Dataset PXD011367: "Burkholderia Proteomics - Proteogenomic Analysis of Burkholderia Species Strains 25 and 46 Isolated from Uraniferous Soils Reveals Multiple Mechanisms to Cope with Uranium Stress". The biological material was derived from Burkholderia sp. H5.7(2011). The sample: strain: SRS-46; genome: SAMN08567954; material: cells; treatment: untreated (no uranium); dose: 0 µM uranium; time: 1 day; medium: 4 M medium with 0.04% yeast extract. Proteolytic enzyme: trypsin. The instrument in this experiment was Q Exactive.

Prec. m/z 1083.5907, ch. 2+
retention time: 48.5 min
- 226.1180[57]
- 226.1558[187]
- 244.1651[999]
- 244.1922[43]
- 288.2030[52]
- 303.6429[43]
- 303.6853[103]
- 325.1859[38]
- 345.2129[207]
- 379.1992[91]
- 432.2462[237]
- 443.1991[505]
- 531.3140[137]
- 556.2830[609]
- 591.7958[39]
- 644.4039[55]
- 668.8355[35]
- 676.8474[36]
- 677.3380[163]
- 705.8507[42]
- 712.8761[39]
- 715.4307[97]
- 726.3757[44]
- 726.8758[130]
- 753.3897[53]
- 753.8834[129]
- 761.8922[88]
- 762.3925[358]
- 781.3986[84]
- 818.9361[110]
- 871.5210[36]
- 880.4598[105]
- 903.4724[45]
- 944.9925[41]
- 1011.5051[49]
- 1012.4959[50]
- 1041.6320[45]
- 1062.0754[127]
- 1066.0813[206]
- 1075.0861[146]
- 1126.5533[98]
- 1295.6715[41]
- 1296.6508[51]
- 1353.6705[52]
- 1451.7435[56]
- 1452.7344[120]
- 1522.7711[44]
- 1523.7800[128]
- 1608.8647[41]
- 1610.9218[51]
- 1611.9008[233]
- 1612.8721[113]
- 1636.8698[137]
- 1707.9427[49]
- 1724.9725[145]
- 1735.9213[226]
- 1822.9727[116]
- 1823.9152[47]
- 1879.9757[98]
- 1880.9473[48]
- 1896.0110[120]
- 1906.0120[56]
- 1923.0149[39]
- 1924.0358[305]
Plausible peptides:
  GRNDIPQVMNGLGVAIVSTPK (very strong, 99%)
Mods: none
Theoretical neutral mass: 2165.1627 Da
Error: +1.9 ppm
Bond coverage: 15 of 20
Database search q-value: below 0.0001
Order not shown by the fragments: G1-D4, P6-Q7, P20-K21
Matched peaks:
ion	m/z
internal PQ	226.1180
y2-H2O	226.1558
y2	244.1651
internal PQV	325.1859
y3	345.2129
y4	432.2462
b4	443.1991
y5	531.3140
b5	556.2830
b11²⁺	591.7958
y6	644.4039
b13²⁺	676.8474
y7	715.4307
b14²⁺	726.3757
b15-NH3²⁺	753.3897
b15²⁺	761.8922
b7	781.3986
y9	871.5210
b8	880.4598
b9	1011.5051
y11	1041.6320
precursor-NH3²⁺	1075.0861
b12	1295.6715
b14	1451.7435
b15	1522.7711
y16	1610.9218
b19-NH3	1906.0120
b19	1923.0149